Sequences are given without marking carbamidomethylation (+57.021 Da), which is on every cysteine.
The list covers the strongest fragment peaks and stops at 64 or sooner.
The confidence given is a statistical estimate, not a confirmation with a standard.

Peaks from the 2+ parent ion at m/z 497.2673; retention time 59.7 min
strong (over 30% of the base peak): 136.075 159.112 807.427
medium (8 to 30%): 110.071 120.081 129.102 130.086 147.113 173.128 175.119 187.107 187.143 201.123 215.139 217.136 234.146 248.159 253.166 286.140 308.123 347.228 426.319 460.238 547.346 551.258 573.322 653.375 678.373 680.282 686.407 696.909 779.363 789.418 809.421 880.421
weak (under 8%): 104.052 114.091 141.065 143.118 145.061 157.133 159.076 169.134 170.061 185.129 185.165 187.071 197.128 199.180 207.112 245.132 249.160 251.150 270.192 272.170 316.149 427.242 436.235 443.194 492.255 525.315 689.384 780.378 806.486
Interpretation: SVEMSIISK - 99%
Mods: none
Elemental formula: C42H76N10O15S
Monoisotopic mass: 992.5212 Da
Error: -1.2 ppm
Bonds covered: 6 of 8
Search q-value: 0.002
Ion assignments: 104.052 (imm(M)), 129.102 (y1-H2O), 130.086 (y1-NH3), 147.113 (y1), 159.112 (a2), 187.107 (b2), 234.146 (y2), 316.149 (b3), 347.228 (y3), 547.346 (y5), 789.418 (y7-H2O), 807.427 (y7)

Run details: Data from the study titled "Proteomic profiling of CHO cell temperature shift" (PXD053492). The analysed material came from Cricetulus griseus. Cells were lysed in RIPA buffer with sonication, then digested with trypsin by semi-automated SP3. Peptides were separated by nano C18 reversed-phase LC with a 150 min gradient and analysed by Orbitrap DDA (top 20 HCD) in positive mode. The sample: strain: CHO-K1 (monoclonal antibody producing); material: cells; medium: SFM-II; treatment: 37 °C (no shift). Proteolysis: trypsin. Acquisition details: instrument Orbitrap Eclipse, fragmentation HCD.